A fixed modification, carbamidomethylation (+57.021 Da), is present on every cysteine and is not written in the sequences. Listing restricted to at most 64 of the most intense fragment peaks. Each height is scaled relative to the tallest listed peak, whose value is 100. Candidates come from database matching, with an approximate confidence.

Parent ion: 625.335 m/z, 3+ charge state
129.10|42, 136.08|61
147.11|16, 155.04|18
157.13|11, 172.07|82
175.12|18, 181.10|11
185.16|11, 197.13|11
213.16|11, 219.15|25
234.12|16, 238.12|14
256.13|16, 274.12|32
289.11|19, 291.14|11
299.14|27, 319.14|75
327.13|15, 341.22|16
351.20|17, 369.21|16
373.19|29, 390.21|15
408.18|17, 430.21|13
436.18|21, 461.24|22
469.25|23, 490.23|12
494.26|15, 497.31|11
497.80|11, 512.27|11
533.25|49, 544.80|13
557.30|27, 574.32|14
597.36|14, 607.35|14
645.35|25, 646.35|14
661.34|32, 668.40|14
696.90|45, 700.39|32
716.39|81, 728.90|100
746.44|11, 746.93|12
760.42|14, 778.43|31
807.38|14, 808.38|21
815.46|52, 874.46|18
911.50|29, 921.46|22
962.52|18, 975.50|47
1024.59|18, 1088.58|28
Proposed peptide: GNFVGPTIITNVKPNM(+15.99)R (99%)
Modified residues: oxidation on M16
Elemental formula: C82H136N24O24S
Explained intensity: 46%
Bond coverage: 11 of 16
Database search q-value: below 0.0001
Precursor neutral mass: 1872.983 Da
Explained peaks: 175.12 (y(1)), 533.25 (y(4)), 661.34 (y(5)), 760.42 (y(6)), 874.46 (y(7)), 975.50 (y(8)), 1088.58 (y(9)), 544.80 (y(9) 2+), 700.39 (y(12) 2+), 728.90 (y(13) 2+), 778.43 (y(14) 2+), 172.07 (b(2)), 319.14 (b(3)), 469.25 (y(4)-CH4SO), 911.50 (y(8)-CH4SO), 1024.59 (y(9)-CH4SO), 696.90 (y(13)-CH4SO 2+), 155.04 (b(2)-NH3), 291.14 (a(3)), 238.12 (internal-GPT-H2O), 256.13 (internal-GPT), 369.21 (internal-GPTI)

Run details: The origin of the sample is Nasonia vitripennis. Proteins were digested with trypsin. Spectra from Q Exactive HF.